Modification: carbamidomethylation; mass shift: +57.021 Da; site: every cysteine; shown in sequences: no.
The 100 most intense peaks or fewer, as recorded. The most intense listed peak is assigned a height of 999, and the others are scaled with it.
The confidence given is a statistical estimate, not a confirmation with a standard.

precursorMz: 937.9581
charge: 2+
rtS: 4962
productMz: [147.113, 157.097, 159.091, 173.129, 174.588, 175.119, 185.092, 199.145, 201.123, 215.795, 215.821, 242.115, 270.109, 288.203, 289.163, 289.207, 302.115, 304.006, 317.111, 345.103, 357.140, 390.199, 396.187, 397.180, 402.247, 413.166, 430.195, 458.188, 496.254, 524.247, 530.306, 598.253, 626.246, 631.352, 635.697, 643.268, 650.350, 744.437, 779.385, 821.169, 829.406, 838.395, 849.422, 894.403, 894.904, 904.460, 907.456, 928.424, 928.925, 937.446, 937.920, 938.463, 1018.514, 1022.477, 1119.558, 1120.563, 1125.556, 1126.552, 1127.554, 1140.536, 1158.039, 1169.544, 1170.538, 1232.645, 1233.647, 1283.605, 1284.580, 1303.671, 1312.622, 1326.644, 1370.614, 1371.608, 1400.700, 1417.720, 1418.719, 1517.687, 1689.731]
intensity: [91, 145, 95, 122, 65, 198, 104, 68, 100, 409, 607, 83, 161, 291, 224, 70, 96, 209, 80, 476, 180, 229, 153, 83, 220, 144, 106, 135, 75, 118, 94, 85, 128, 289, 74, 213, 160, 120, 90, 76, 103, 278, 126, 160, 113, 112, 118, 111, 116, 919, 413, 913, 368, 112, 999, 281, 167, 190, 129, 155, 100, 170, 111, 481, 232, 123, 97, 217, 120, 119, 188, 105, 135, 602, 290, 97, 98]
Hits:
#1 DDNINALTNCITQLNR: near certain
Matched intensity: 38%; Cleavages seen: 13 of 15; From protein: Transport and Golgi organization protein 1 homolog (MIA3, Q0VC16); Residues: 1396-1411
Assignments: y1 (175.119) | y2 (289.163) | y3 (402.247) | y4 (530.306) | y5 (631.352) | y6 (744.437) | y7 (904.460) | y8 (1018.514) | y9 (1119.558) | y10 (1232.645) | y11 (1303.671) | y12 (1417.720) | b3 (345.103) | b4 (458.188) | b6 (643.268) | y12-NH3 (1400.700) | b6-NH3 (626.246) | a3 (317.111) | a4 (430.195) | y9 M+1 (1120.563) | y10 M+1 (1233.647) | y12 M+1 (1418.719)

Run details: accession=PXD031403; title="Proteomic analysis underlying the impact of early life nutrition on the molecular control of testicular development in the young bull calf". Taxonomy: Bos taurus. Proteins were cut into peptides with trypsin. Instrument and fragmentation method: Q Exactive, HCD.